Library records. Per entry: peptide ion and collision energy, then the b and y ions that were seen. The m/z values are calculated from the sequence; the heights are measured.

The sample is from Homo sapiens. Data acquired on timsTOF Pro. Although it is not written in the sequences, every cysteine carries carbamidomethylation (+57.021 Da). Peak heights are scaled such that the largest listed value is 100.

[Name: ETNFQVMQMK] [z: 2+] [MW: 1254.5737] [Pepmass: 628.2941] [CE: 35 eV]
# peak_mz, Intensity, assignment
278.153, 100, y2
406.212, 59, y3
492.209, 54, b4
537.252, 35, y4
636.321, 88, y5
719.336, 45, b6
764.379, 43, y6
911.448, 59, y7
1025.491, 35, y8

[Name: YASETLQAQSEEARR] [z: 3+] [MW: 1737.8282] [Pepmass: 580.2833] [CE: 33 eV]
# peak_mz, Intensity, assignment
235.108, 27, b2
330.675, 30, y5^2
402.257, 32, y3
438.220, 33, y7^2
473.739, 38, y8^2
531.300, 35, y4
537.768, 36, y9^2
594.310, 42, y10^2
644.834, 29, y11^2
660.342, 17, y5
709.355, 14, y12^2
747.374, 24, y6
752.871, 100, y13^2
788.390, 28, y14^2
875.433, 23, y7
946.470, 7, y8
1074.529, 3, y9
1288.660, 10, y11

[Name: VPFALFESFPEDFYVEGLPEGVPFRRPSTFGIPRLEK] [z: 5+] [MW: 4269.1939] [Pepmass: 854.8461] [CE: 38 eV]
# peak_mz, Intensity, assignment
528.318, 100, b5
675.386, 53, b6
804.429, 94, b7
891.461, 58, b8
1038.530, 69, b9

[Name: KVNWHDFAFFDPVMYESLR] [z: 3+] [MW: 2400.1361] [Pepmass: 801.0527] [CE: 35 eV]
# peak_mz, Intensity, assignment
375.235, 35, y3
464.227, 80, b7^2
497.755, 71, y8^2
499.746, 71, b8^2
504.278, 51, y4
555.268, 75, y9^2
573.280, 58, b9^2
646.814, 100, b10^2
667.341, 29, y5
704.328, 78, b11^2
752.854, 100, b12^2
780.379, 35, b6
798.381, 44, y6
802.388, 90, b13^2
897.450, 37, y7
994.503, 32, y8
998.484, 36, b8
1109.530, 44, y9
1145.553, 42, b9

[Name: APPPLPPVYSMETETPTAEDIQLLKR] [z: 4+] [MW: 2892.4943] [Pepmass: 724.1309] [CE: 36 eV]
# peak_mz, Intensity, assignment
416.298, 54, y3
476.287, 41, b5
529.382, 38, y4
573.340, 44, b6
593.843, 80, y10^2
642.370, 100, y11^2
657.441, 41, y5
692.893, 77, y12^2
769.461, 72, b8
770.525, 30, y6
807.938, 24, y14^2
872.460, 69, y15^2
885.552, 20, y7
932.524, 23, b9
981.496, 36, y17^2
1014.594, 12, y8
1019.556, 27, b10
1085.631, 51, y9
1186.679, 37, y10
1279.639, 37, b12
1283.732, 10, y11

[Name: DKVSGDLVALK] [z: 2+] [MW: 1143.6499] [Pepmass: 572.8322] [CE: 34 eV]
# peak_mz, Intensity, assignment
244.129, 63, b2
260.197, 100, y2
430.230, 49, b4
430.302, 80, y4
602.278, 43, b6
658.413, 85, y6
715.362, 21, b7
715.435, 64, y7
802.467, 55, y8
814.430, 20, b8
901.535, 70, y9
998.552, 50, b10